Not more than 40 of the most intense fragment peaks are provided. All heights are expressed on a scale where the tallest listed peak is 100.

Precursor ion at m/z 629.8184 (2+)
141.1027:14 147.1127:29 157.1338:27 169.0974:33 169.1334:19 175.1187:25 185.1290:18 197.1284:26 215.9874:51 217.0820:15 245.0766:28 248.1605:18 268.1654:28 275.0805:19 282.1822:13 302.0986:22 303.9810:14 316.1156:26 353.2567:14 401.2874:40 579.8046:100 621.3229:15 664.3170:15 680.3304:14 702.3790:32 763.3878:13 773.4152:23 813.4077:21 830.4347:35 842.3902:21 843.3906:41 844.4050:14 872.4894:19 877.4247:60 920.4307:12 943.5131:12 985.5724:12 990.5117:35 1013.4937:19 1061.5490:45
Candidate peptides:
  EDAIQALQNEK: 99%
Monoisotopic mass: 1257.6201 Da
Share of listed intensity explained: 19%
Bond coverage: 5 of 10
Taxon: Bos taurus
Precursor neutral mass: 1257.622 Da
Marked peaks:
  147.1127 y1
  702.3790 y6
  830.4347 y7
  943.5131 y8
  245.0766 b2
  316.1156 b3
  813.4077 y7-NH3
  217.0820 a2

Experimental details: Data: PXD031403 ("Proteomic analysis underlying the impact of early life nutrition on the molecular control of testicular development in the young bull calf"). Material from Bos taurus was analysed. The sample: material: testes parenchyma. Digestion enzyme: trypsin. Tandem mass spectra were obtained on Q Exactive by means of HCD fragmentation.